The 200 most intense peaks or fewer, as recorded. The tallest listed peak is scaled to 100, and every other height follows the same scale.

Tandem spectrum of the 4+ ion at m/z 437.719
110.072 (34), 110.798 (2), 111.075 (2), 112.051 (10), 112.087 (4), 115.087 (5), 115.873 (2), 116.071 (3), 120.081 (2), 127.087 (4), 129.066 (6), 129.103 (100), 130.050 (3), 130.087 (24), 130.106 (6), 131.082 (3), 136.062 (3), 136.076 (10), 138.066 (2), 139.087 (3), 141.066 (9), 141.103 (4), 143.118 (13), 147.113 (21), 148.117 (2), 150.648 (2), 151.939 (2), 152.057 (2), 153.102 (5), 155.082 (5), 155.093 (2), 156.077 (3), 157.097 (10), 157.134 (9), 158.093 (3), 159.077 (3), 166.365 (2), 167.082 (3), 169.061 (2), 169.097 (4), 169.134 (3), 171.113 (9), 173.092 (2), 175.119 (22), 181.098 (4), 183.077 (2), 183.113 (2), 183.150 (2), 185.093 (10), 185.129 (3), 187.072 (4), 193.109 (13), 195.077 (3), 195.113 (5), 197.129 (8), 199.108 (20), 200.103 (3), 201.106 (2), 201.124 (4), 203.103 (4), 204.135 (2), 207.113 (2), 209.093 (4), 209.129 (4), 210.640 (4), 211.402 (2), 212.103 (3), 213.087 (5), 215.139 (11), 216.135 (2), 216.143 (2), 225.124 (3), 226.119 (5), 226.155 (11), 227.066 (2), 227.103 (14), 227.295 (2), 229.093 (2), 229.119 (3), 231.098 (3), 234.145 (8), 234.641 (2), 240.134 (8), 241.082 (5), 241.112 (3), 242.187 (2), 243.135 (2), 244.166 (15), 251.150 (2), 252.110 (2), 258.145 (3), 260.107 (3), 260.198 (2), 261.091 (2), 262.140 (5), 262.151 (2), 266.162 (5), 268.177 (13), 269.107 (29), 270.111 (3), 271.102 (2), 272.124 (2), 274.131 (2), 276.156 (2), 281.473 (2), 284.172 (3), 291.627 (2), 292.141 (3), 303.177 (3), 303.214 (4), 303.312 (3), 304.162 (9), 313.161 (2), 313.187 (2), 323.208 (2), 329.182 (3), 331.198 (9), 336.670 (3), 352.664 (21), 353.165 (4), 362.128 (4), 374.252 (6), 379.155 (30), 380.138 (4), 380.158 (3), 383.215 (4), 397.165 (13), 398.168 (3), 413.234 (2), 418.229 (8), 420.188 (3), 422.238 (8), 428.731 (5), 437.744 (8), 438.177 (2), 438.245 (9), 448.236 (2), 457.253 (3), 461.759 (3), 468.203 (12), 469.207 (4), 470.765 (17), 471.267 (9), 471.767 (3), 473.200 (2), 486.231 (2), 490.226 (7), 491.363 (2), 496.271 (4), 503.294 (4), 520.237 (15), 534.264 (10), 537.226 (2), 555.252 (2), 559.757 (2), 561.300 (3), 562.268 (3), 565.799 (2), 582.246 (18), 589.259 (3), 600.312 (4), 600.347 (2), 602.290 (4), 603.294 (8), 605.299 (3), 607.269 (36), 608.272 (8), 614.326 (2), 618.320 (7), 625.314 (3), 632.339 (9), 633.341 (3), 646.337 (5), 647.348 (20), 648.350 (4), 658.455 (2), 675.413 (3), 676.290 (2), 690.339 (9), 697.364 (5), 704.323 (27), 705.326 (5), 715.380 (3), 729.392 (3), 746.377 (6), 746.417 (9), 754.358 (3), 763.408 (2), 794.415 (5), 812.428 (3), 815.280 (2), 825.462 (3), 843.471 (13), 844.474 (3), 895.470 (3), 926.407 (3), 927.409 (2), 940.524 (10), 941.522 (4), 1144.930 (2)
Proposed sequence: HMQANPEPPKKNNDK
Confidence: 0.99
Runners-up: none in contention
Modified residues: none; Elemental formula: C73H118N24O24S; Explained intensity: 35%; Backbone bonds with an ion: 11 of 14; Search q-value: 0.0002; Protein match: Ras suppressor protein 1 (Rsu1, Q01730); Residues: 249-263; Species: Mus musculus; Measured neutral mass: 1746.847 Da; Residues whose order the peaks leave open: H1-M2, P6-E7
Fragment ions:
- 110.072: H immonium
- 111.075: H immonium isotope
- 129.103: y1-H2O
- 130.087: y1-NH3
- 130.106: y1-H2O isotope
- 147.113: y1
- 148.117: y1 isotope
- 241.112: a2
- 262.140: y2
- 269.107: b2
- 270.111: b2 isotope
- 291.627: b5²⁺
- 323.208: int(PPK)
- 379.155: b3-H2O
- 380.138: b3-NH3
- 380.158: b3-H2O isotope
- 397.165: b3
- 398.168: b3 isotope
- 413.234: y7-H2O²⁺
- 422.238: y7²⁺
- 461.759: y8-H2O²⁺
- 468.203: b4
- 469.207: b4 isotope
- 470.765: y8²⁺
- 471.267: y8²⁺ isotope
- 471.767: y8²⁺ 2nd isotope
- 473.200: y4-NH3
- 490.226: y4
- 582.246: b5
- 600.312: y5-H2O
- 618.320: y5
- 697.364: int(PKKNND)
- 729.392: y6-NH3
- 746.417: y6
- 825.462: y7-H2O
- 843.471: y7
- 844.474: y7 isotope
- 940.524: y8
- 941.522: y8 isotope

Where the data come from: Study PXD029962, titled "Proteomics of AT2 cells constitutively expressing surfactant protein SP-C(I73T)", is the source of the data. Species of origin: Mus musculus. Sample details: strain: C57BL/6J; material: isolated lung alveolar type 2 cells; genotype: wild type (WT/CreERT). Peptides were generated by digestion with trypsin. Fragmentation by HCD; spectra measured on Q Exactive HF.